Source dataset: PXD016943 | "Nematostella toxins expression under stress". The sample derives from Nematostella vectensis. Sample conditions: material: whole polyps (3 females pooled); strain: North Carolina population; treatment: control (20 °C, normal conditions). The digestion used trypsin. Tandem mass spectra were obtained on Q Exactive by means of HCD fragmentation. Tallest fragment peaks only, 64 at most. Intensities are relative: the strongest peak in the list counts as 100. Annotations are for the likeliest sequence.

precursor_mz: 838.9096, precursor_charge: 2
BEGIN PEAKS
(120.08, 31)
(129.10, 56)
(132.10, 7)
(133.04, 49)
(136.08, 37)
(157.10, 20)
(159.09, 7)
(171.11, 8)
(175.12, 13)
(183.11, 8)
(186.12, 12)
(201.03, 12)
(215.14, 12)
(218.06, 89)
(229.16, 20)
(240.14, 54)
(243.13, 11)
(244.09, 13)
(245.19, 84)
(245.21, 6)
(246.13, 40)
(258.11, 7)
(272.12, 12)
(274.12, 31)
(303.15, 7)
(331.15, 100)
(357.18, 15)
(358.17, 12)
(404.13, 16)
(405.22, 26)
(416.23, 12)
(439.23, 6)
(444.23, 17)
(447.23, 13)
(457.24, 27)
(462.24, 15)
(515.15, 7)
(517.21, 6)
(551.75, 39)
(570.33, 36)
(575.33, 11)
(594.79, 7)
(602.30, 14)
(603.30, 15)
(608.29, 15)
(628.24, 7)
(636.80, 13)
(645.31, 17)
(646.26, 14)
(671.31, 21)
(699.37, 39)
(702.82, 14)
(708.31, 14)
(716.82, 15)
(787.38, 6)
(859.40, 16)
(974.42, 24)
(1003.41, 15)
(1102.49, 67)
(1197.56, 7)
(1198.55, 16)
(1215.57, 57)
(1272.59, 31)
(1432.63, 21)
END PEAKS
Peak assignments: 132.10 is y(1) | 245.19 is y(2) | 405.22 is y(3) | 462.24 is y(4) | 575.33 is y(5) | 157.10 is b(2) | 272.12 is b(3) | 457.24 is b(5) | 570.33 is b(6) | 699.37 is b(7) | 859.40 is b(8) | 974.42 is b(9) | 1102.49 is b(10) | 551.75 is b(10)^2 | 1215.57 is b(11) | 608.29 is b(11)^2 | 1272.59 is b(12) | 636.80 is b(12)^2 | 1432.63 is b(13) | 716.82 is b(13)^2 | 444.23 is y(4)-H2O | 1197.56 is b(11)-H2O | 1198.55 is b(11)-NH3 | 129.10 is a(2) | 171.11 is int. IG | 186.12 is int. GK | 215.14 is int. IE-CO | 218.06 is int. GC(cam) | 243.13 is int. IE | 244.09 is int. DQ | 246.13 is int. C(cam)L-CO | 274.12 is int. C(cam)L | 331.15 is int. IGC(cam) | 357.18 is int. DQI | 358.17 is int. GDGK | 404.13 is int. C(cam)DQ | 517.21 is int. C(cam)DQI | 133.04 is imm. C(cam)
Proposed sequence: VGDGKIEC(cam)DQIGC(cam)LL (secure)
Mods: carbamidomethylation on C8 and carbamidomethylation on C13 | Elemental formula: C69H117N19O25S2 | Monoisotopic mass: 1675.7909 Da | Precursor error: +8.2 ppm | Matched intensity: 74% | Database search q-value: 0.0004 | Protein's organism: Nematostella vectensis | Neutral mass: 1675.805 Da